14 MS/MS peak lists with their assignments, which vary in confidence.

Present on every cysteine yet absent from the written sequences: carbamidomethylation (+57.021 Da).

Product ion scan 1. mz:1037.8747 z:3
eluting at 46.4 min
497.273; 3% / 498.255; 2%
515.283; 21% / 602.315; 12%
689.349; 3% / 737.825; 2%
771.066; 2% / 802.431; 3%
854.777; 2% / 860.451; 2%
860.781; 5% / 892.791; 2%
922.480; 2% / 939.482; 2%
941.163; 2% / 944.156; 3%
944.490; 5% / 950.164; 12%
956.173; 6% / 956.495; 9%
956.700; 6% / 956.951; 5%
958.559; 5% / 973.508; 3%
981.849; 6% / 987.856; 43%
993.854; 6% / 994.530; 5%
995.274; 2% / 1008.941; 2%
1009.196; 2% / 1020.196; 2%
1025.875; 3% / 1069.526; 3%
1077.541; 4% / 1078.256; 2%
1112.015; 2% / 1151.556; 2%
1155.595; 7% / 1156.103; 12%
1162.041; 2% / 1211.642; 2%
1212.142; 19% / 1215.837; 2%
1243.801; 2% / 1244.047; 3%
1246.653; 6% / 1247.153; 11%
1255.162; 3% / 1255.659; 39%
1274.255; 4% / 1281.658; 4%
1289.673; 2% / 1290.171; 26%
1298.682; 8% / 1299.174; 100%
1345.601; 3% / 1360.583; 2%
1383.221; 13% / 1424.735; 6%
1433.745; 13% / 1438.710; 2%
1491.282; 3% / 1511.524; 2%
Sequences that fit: no confident match
Precursor neutral mass: 3110.602 Da

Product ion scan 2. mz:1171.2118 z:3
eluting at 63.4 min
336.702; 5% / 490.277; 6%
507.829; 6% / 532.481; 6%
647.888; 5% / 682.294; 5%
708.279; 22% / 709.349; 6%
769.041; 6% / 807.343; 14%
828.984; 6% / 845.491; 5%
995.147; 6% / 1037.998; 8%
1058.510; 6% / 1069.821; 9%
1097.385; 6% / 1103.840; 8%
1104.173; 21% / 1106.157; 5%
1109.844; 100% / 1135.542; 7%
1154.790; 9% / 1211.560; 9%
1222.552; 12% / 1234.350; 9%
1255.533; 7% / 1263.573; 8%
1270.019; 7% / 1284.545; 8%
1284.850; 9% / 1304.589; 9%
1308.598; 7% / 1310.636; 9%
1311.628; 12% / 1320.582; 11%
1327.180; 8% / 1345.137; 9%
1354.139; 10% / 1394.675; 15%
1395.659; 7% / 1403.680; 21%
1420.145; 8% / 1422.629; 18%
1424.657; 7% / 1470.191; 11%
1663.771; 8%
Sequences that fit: no reliable match
Precursor neutral mass: 3510.614 Da

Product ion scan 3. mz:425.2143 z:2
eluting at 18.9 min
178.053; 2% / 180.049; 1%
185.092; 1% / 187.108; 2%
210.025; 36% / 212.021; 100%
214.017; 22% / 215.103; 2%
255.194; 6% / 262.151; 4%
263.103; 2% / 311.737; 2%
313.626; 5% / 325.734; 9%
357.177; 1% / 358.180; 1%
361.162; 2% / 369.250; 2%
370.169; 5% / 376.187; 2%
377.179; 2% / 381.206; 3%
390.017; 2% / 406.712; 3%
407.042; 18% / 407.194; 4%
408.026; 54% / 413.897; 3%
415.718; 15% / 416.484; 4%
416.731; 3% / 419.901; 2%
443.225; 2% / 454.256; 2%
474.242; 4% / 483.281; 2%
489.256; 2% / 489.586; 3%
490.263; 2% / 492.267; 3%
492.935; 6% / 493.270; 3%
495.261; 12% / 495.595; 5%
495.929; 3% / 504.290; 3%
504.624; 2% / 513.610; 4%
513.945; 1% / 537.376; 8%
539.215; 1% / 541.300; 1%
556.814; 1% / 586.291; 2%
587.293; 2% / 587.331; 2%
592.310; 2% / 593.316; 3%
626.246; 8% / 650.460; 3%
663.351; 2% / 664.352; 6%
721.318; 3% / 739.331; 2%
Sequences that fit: none found
Precursor neutral mass: 848.414 Da

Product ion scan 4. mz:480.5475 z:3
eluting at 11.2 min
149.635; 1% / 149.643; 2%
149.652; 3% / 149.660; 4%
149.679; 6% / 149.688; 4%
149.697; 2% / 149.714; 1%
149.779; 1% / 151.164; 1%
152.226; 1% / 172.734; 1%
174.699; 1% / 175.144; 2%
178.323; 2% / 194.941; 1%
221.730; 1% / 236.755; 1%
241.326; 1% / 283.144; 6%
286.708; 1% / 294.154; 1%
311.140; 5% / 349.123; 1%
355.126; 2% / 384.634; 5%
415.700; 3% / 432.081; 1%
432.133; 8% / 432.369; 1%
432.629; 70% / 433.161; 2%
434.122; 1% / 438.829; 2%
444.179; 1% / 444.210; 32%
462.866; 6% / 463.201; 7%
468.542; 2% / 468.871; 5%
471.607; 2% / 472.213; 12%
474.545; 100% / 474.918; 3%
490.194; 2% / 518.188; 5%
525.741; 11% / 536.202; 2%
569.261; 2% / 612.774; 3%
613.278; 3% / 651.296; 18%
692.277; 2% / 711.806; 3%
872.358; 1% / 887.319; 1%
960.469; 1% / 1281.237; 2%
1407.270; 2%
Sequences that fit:
* QSSSYGPHGYGSGR (70%)
Precursor neutral mass: 1438.621 Da
Annotation: 415.70 = y8²⁺, 444.21 = y9²⁺, 474.55 = p-H2O³⁺, 525.74 = y10²⁺, 536.20 = b5-NH3, 569.26 = y11²⁺, 612.77 = y12²⁺, 613.28 = y12²⁺ 13C

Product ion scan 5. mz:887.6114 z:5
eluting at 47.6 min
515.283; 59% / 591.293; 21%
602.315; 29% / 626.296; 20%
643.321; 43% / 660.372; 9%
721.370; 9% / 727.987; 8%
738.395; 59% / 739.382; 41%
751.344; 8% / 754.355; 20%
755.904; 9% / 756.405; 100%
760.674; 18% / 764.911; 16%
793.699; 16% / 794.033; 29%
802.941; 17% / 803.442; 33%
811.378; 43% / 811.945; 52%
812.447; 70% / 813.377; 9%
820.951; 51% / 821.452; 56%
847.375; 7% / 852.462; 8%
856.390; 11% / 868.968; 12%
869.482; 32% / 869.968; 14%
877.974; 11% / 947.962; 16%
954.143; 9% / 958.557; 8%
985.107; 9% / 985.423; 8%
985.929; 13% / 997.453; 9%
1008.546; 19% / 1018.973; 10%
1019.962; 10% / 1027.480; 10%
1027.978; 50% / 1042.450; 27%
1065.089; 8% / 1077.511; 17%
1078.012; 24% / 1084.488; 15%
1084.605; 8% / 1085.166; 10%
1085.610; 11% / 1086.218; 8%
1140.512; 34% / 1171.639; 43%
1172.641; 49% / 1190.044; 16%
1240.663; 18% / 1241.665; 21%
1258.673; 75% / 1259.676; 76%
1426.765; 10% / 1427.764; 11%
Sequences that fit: unknown
Precursor neutral mass: 4433.021 Da

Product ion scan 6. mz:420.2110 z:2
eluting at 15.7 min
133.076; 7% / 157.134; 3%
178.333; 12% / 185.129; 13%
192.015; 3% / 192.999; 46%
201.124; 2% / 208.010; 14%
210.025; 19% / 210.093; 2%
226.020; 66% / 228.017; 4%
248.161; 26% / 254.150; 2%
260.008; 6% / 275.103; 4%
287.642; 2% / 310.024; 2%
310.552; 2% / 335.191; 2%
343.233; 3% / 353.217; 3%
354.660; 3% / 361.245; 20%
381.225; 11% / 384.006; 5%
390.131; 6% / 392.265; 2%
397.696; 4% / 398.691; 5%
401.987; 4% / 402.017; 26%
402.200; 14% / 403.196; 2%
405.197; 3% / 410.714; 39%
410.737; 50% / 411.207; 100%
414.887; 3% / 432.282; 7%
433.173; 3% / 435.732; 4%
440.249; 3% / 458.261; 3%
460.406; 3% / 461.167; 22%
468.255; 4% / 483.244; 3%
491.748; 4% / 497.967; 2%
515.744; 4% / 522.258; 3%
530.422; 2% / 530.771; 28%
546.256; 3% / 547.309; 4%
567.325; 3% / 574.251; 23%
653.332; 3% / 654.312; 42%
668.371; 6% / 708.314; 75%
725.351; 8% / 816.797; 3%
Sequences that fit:
* EYDALTK (75%)
Precursor neutral mass: 838.407 Da
Annotation: 248.16 = y2, 275.10 = b2-H2O, 343.23 = y3-H2O, 361.25 = y3, 390.13 = b3-H2O, 411.21 = p-H2O²⁺, 432.28 = y4, 461.17 = b4-H2O, 547.31 = y5, 574.25 = b5-H2O

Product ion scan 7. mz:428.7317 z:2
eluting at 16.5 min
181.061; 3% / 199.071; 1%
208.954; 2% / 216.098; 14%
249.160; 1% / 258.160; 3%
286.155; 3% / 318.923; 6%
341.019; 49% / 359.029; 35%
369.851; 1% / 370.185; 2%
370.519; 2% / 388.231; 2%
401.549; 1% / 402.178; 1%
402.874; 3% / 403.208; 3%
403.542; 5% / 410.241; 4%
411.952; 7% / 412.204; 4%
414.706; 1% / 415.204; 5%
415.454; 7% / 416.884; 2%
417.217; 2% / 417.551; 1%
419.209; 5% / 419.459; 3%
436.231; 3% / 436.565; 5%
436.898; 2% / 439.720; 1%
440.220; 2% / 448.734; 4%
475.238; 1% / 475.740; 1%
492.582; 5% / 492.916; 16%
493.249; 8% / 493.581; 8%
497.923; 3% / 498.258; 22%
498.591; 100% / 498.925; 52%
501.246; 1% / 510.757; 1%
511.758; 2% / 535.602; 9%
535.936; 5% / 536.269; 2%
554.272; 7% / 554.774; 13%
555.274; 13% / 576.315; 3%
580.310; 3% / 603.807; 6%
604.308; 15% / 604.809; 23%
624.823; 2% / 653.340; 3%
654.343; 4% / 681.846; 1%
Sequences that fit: unidentified
Precursor neutral mass: 855.449 Da

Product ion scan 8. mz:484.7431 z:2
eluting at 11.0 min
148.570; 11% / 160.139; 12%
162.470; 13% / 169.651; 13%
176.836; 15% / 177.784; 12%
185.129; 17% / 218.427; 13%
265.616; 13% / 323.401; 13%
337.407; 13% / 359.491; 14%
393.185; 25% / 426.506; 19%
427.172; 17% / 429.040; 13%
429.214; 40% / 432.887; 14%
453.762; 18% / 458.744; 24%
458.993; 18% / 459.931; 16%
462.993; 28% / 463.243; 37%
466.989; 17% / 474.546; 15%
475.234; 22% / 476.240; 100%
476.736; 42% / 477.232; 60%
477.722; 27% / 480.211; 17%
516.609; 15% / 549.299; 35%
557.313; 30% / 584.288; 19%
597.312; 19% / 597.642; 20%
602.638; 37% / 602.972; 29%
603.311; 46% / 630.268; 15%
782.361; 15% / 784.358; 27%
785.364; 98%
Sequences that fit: no reliable match
Precursor neutral mass: 967.472 Da

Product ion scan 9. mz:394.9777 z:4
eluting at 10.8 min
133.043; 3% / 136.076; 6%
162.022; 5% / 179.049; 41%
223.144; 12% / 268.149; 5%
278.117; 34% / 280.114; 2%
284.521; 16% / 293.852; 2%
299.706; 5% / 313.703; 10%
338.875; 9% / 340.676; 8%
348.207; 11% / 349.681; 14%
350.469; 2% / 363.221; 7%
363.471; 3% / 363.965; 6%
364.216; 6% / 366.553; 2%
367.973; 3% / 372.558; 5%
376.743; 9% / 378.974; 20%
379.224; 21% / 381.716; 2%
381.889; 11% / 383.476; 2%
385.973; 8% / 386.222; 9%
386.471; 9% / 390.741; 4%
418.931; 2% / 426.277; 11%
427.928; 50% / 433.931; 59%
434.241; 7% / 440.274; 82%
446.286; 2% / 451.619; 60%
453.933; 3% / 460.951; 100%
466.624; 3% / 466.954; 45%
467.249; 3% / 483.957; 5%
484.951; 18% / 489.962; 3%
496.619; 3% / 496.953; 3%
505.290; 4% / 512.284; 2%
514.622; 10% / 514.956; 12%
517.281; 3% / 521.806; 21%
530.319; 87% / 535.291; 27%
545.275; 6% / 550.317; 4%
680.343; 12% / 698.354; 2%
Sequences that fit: none found
Precursor neutral mass: 1575.882 Da

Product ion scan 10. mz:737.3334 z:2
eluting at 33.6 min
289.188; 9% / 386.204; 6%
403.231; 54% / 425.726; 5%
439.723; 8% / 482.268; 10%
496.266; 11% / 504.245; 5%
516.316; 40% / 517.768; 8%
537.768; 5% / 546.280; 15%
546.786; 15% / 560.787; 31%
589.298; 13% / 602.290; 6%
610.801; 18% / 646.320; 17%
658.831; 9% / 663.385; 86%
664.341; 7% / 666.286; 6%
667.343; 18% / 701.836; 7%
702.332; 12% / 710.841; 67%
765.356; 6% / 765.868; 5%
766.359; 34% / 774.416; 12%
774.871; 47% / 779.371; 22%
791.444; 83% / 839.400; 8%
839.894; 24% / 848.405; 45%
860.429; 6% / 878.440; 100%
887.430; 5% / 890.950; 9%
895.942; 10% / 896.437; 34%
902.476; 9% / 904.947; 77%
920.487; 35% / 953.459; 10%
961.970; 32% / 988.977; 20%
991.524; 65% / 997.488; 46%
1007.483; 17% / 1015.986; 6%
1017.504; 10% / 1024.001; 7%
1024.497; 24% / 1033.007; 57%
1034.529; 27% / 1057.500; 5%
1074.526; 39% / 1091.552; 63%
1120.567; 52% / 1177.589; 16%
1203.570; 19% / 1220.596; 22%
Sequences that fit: not identified
Precursor neutral mass: 1472.652 Da

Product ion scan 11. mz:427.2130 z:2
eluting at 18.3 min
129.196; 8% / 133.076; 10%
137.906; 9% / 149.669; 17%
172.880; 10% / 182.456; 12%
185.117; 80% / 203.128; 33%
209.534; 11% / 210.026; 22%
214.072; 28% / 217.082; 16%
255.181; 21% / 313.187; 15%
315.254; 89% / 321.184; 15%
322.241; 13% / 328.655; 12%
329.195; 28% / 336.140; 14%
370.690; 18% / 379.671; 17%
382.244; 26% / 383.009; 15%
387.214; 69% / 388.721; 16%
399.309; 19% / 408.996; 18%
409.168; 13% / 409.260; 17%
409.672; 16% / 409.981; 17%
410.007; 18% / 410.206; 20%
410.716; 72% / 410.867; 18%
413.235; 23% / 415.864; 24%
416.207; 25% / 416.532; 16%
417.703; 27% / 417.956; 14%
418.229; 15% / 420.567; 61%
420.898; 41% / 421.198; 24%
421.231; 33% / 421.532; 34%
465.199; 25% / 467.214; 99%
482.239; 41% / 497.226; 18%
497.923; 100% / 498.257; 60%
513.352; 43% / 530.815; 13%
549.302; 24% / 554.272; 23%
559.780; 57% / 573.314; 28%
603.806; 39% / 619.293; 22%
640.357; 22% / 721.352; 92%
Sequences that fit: no reliable match
Precursor neutral mass: 852.411 Da

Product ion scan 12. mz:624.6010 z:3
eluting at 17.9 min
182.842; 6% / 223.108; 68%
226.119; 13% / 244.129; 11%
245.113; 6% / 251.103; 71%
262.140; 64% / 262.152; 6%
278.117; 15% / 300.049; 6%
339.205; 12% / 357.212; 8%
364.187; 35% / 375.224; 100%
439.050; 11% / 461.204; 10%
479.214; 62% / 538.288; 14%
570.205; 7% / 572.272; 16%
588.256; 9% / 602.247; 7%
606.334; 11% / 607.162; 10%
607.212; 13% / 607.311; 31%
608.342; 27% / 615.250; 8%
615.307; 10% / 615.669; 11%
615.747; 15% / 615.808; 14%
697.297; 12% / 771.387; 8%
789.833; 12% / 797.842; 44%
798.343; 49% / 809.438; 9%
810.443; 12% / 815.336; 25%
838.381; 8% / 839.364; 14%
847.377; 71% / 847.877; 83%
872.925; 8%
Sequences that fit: not identified
Precursor neutral mass: 1870.781 Da

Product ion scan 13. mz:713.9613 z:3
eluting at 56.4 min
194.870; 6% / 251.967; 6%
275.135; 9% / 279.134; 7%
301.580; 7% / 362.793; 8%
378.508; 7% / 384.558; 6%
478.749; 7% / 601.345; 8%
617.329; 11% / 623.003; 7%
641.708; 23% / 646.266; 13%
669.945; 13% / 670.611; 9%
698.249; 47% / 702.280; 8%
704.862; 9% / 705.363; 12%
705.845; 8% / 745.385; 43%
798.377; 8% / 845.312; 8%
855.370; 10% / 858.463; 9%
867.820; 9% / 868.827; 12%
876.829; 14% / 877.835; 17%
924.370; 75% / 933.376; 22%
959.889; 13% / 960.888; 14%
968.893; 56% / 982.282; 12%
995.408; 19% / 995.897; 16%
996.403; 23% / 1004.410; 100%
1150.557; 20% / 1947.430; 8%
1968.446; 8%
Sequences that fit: no peptide assigned
Precursor neutral mass: 2138.862 Da

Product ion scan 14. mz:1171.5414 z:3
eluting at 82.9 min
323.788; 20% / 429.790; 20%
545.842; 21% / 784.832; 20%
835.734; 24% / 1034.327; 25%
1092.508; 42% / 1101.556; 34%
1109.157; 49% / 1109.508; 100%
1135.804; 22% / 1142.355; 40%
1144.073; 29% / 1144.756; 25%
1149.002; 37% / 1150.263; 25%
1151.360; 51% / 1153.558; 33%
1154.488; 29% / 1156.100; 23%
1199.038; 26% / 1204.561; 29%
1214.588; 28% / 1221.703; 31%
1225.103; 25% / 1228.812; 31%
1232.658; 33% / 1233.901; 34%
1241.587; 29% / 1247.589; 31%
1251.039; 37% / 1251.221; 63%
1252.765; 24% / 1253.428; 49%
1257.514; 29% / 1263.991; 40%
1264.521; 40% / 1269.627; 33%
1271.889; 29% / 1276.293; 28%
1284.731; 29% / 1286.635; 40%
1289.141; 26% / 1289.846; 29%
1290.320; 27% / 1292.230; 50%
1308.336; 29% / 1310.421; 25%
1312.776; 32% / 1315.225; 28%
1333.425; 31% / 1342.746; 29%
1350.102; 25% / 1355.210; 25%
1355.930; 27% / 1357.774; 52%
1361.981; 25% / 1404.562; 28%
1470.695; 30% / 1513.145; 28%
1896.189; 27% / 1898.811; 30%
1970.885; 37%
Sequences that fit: unidentified
Precursor neutral mass: 3511.602 Da

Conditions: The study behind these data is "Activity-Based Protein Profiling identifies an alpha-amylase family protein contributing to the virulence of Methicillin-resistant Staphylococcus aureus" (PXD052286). The biological material was derived from Staphylococcus aureus. Activity-based protein profiling was used to find active retaining glycosidases in methicillin-resistant Staphylococcus aureus as possible drug targets. Live USA300 JE2 cells were labelled with a cocktail of three biotinylated glycosidase probes or with DMSO vehicle, in three biological replicates, and the probe-bound proteins were enriched on streptavidin and identified by LC-MS/MS. Candidate enzymes were then tested by CRISPRi silencing for growth, biofilm formation and virulence. Experimental condition: strain: USA300 JE2; material: cells; medium: tryptic soy agar with 100 mM MgCl2; time: 24 h growth; extract: streptavidin enrichment of probe-labelled proteins. Digestion protease: trypsin. Fragmentation was carried out by CID, with LTQ Orbitrap as the instrument.